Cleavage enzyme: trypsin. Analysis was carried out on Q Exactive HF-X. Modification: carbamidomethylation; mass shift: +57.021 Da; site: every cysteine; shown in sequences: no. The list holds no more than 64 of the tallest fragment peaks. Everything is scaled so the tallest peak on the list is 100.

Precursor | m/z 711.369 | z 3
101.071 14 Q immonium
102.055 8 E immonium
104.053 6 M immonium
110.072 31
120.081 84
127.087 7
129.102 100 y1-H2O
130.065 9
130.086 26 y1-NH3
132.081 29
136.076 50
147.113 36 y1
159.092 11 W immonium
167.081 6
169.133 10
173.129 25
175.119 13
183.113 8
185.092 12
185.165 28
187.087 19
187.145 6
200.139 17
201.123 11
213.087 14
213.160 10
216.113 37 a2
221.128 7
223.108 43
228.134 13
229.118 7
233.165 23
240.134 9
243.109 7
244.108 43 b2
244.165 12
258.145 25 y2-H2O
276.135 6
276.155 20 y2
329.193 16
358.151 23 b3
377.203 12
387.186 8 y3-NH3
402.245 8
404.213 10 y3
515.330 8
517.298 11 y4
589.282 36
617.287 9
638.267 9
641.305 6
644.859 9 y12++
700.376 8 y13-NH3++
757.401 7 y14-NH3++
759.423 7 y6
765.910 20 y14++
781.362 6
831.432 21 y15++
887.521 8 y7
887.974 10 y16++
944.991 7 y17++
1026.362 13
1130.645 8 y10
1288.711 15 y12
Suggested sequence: GWNLMNQGTSGVKEIIQEK, confident, 99%
PTMs: none
Share of listed intensity explained: 44%
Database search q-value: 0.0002
Order taken from the database: G1-W2, N6-Q7, G8-T9, S10-V12, E14-I15